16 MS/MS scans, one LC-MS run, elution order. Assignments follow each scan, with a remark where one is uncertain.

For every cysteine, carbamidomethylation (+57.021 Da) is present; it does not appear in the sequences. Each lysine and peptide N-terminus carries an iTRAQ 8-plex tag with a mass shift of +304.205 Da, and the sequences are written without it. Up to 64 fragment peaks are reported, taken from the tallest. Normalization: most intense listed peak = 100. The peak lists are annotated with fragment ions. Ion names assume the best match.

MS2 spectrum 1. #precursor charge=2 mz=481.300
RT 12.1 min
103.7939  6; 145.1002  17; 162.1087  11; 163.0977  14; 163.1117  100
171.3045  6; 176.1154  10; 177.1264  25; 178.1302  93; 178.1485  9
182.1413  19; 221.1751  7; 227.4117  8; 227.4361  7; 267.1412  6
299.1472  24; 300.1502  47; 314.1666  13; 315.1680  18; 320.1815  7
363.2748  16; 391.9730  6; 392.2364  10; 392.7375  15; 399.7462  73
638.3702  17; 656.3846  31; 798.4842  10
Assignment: unassigned

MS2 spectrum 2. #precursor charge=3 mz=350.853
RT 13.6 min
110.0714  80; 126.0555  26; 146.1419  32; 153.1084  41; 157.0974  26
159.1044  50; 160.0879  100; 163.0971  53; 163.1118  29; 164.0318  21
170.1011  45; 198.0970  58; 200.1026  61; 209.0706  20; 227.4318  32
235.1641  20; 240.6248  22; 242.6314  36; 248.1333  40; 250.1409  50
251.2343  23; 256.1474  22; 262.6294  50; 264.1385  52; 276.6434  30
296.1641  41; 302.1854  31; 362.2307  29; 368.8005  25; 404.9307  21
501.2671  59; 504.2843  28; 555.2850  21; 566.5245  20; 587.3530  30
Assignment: no confident match

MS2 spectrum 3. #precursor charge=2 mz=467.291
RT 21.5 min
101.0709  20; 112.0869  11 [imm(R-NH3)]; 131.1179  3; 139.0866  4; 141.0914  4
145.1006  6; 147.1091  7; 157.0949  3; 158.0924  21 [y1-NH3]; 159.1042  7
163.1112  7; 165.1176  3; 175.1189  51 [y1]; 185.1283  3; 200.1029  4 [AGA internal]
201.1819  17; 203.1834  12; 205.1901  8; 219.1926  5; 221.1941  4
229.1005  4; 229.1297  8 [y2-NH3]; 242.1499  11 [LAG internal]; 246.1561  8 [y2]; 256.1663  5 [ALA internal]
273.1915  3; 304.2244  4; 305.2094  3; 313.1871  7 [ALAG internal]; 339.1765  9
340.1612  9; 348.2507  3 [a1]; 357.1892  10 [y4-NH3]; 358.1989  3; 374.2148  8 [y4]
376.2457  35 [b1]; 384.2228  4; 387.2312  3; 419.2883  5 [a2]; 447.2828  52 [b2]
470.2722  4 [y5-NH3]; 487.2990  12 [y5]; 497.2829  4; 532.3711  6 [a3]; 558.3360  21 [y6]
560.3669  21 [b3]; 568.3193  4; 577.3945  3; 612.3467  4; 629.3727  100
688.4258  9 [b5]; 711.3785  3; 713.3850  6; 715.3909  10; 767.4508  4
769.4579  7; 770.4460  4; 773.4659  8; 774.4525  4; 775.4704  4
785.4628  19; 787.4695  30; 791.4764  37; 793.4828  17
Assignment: AALAGAR
Estimated confidence: 45%
Runners-up: other (55%)

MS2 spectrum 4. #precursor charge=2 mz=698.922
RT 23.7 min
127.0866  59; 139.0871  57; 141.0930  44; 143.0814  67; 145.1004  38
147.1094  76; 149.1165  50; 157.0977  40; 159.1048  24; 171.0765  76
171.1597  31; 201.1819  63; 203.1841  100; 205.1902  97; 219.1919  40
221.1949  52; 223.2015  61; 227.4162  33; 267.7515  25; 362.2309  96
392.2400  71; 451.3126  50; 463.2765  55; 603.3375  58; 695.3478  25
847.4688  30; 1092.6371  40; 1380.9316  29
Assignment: unassigned

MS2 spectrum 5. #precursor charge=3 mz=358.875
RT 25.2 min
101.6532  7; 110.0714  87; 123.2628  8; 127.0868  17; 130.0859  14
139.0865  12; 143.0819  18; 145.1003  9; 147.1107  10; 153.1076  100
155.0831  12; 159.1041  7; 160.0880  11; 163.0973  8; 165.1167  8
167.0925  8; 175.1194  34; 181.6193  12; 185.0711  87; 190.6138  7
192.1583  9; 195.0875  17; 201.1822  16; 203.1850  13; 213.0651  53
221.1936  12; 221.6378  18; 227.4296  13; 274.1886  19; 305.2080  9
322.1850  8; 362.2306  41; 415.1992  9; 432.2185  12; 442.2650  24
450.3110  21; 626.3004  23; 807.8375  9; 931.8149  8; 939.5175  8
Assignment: unknown

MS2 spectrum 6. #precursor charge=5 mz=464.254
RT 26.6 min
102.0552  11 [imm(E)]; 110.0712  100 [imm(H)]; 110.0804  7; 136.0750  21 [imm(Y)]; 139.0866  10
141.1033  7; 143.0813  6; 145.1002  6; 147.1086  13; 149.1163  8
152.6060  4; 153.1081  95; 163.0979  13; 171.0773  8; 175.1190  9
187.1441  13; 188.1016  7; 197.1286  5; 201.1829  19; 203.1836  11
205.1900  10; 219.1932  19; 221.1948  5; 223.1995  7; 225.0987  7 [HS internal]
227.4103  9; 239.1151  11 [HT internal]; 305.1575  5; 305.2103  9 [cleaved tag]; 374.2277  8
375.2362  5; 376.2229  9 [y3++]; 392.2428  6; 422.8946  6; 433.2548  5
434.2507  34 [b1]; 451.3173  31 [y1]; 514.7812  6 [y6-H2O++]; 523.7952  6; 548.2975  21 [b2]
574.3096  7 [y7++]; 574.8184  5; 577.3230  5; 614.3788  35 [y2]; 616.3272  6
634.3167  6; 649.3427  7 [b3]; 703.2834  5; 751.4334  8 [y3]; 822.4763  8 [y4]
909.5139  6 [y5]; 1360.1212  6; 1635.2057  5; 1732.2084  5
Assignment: ENTLGTIHTHSAHYK
Estimated confidence: 99%
Explained intensity: 47%
Cleavages seen: 9 of 14
Source protein: Amine oxidase (LOC102170459, A0A452G0A7)
Residues: 512-526

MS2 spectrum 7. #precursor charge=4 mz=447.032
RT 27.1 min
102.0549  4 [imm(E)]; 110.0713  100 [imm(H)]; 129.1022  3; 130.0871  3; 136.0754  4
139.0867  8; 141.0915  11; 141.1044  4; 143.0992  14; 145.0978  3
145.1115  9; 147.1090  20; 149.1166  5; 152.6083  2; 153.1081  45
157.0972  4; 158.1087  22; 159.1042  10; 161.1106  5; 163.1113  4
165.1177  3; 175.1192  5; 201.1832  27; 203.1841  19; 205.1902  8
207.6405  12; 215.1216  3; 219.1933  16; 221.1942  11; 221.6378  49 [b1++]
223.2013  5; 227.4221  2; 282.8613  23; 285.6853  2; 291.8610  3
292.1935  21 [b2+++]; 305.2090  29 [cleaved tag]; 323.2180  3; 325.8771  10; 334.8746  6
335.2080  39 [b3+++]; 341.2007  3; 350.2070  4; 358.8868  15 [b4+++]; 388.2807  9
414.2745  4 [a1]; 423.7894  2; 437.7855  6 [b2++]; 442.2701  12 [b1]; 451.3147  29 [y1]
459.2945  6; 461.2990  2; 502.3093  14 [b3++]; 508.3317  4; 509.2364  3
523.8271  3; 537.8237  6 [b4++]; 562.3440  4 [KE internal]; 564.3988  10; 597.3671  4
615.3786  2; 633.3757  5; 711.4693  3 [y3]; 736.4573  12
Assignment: HKEAIFK
Estimated confidence: 30%
Runners-up: other (70%)

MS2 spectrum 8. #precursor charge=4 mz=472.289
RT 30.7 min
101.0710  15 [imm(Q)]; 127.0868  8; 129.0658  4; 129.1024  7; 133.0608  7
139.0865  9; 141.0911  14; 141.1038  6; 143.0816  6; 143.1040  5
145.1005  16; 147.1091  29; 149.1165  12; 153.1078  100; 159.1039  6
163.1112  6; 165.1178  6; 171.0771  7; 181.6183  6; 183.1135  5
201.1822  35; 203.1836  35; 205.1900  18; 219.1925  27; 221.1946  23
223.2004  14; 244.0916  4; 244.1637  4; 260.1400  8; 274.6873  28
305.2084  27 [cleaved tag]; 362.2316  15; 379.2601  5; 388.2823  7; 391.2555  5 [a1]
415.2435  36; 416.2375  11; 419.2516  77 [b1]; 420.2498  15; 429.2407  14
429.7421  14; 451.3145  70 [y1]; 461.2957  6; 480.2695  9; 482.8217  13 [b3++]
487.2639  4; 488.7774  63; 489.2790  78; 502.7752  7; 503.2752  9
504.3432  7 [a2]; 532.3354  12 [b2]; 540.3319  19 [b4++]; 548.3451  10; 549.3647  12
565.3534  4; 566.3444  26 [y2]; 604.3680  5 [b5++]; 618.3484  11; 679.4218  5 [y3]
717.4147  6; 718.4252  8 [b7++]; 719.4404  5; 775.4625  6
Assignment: NIKDQLDK
Estimated confidence: 95%
Explained intensity: 26%
Cleavages seen: 7 of 7

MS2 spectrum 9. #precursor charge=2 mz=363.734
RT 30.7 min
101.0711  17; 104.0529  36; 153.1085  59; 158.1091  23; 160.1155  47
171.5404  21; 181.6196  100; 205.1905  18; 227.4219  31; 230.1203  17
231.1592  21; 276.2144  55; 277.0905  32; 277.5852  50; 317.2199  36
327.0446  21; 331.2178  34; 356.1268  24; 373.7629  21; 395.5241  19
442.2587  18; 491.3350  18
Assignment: no confident match

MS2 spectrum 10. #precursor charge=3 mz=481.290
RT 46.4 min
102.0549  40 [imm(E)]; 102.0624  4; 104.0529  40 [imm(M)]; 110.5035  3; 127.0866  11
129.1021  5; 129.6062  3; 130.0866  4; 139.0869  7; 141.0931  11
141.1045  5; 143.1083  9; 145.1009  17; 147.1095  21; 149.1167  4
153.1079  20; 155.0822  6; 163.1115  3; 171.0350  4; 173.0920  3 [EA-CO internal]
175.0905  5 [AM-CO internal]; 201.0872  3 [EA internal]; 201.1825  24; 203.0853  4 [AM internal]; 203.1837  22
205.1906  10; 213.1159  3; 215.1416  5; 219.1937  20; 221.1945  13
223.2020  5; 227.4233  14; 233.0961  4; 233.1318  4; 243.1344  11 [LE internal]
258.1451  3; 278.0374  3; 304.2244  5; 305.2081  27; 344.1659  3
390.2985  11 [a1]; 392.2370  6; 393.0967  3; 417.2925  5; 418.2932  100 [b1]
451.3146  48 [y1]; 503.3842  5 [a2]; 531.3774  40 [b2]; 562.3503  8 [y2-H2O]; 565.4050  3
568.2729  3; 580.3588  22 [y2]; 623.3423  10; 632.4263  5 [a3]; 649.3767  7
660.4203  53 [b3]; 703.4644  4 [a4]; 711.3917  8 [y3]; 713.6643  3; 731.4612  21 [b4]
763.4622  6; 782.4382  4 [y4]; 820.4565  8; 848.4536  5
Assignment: ILEAMEK
Estimated confidence: 90%
Explained intensity: 55%
Cleavages seen: 6 of 6
Source protein: Peptidyl-prolyl cis-trans isomerase (PIN4, A0A452ELE2)
Residues: 51-57

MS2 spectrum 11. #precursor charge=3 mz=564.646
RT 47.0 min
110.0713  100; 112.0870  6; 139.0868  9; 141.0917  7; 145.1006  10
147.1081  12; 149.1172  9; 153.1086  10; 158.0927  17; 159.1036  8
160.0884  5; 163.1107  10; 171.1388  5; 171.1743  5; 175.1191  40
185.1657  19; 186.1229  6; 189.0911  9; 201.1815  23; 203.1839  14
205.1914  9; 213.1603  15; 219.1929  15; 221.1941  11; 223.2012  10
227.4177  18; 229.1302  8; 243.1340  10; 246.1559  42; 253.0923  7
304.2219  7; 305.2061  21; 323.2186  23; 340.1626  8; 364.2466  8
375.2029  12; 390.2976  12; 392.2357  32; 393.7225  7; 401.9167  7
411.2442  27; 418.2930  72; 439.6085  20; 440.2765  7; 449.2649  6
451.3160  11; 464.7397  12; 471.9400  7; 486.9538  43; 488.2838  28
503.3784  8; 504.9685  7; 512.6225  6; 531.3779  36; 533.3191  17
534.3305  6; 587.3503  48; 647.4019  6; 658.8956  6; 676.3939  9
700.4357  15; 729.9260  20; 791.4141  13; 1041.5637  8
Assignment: no confident match

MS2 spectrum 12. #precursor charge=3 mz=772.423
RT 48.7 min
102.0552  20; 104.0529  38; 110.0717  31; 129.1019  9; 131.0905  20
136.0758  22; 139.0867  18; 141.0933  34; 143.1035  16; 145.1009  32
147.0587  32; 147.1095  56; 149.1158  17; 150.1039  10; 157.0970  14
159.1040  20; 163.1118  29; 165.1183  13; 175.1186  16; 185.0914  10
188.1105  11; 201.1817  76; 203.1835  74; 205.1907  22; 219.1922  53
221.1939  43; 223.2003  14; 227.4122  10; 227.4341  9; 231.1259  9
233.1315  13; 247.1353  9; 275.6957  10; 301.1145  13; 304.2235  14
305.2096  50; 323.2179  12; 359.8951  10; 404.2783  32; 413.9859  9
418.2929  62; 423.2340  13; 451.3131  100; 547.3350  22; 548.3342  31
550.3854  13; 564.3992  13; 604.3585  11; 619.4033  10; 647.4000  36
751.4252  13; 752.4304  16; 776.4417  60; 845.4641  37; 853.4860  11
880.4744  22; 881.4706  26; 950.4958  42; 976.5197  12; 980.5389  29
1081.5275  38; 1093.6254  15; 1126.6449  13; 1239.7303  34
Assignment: none found

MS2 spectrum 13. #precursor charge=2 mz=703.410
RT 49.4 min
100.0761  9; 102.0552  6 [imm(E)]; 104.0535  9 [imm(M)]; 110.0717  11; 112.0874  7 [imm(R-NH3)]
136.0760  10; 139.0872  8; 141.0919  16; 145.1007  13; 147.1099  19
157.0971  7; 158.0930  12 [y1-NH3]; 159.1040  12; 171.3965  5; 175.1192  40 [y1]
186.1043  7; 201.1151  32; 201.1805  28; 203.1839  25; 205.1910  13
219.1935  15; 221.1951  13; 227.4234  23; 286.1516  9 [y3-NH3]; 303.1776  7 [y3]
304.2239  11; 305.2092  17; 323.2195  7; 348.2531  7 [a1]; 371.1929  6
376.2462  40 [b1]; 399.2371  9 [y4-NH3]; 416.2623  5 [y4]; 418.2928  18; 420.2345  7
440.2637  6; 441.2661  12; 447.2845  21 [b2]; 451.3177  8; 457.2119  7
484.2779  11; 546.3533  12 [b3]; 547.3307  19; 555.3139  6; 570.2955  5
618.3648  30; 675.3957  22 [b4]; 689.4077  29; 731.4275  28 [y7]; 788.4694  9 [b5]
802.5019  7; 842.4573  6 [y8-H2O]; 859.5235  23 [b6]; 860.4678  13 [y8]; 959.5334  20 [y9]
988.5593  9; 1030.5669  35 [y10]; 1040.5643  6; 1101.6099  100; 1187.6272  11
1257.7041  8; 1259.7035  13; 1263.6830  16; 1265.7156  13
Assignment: AAVELAMLGAR
Estimated confidence: 99%
Explained intensity: 34%
Cleavages seen: 9 of 10

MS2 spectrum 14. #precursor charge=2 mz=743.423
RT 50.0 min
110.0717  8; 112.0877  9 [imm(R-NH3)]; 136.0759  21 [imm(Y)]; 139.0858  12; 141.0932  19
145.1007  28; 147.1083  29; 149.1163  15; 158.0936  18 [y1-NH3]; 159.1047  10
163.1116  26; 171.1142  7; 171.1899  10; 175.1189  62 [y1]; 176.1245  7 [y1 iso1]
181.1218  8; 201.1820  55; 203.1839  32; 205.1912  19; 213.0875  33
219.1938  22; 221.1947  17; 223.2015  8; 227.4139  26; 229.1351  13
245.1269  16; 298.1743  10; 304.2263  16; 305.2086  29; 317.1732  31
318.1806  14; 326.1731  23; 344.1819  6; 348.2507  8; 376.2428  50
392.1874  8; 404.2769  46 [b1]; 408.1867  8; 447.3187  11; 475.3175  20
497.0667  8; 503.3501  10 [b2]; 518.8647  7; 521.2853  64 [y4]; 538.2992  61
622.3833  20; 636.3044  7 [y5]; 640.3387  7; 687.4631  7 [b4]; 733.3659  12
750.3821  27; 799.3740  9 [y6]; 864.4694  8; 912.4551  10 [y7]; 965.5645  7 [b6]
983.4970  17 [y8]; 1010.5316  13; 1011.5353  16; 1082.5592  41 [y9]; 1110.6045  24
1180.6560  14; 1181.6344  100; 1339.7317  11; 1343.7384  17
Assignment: VVALYDFQAR
Estimated confidence: 95%
Explained intensity: 25%
Cleavages seen: 7 of 9
Likely co-fragmented peptide: AVFIPDIYSR, 2+, precursor 742.92. Ions: 475.3175 [b2], 538.2992 [y4], 622.3833 [b3], 750.3821 [y6], 1010.5316 [y8]

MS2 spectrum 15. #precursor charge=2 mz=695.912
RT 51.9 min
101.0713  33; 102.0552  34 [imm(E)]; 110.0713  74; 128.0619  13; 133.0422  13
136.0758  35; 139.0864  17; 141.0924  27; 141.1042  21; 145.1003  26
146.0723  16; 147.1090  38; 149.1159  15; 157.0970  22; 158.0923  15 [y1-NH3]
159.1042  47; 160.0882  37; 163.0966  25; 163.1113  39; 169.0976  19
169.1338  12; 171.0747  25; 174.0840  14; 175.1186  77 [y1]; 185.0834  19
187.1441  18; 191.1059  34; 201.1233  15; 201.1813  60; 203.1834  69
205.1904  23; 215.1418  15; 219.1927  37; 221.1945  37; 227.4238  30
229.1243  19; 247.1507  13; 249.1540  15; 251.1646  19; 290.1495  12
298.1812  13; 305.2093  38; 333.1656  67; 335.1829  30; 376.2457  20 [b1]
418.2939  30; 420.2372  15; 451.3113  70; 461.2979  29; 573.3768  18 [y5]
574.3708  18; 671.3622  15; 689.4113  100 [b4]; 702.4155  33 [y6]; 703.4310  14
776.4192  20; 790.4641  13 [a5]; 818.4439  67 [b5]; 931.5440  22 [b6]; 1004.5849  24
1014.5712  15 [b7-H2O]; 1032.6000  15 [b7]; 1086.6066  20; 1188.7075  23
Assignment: ALEAEITALR
Estimated confidence: 75%
Runners-up: other (25%)

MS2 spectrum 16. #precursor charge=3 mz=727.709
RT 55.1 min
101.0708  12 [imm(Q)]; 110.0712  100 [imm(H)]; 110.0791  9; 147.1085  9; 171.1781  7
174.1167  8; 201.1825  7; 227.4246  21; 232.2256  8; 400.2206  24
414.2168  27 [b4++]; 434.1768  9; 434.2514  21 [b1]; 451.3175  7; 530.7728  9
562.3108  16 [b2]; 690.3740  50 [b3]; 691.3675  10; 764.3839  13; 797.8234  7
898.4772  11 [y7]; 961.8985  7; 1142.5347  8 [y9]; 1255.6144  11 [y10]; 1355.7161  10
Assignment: EQQHVLEDLFQSTFR
Estimated confidence: 90%
Explained intensity: 61%
Cleavages seen: 7 of 14

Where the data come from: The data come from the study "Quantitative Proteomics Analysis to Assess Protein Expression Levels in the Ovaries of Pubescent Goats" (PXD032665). The origin of the sample is Capra hircus. The sample: strain: Anhui white goat; material: ovary; itraq mix: prepubertal and pubertal ovaries. enzyme=trypsin. The measurements were made on Q Exactive HF.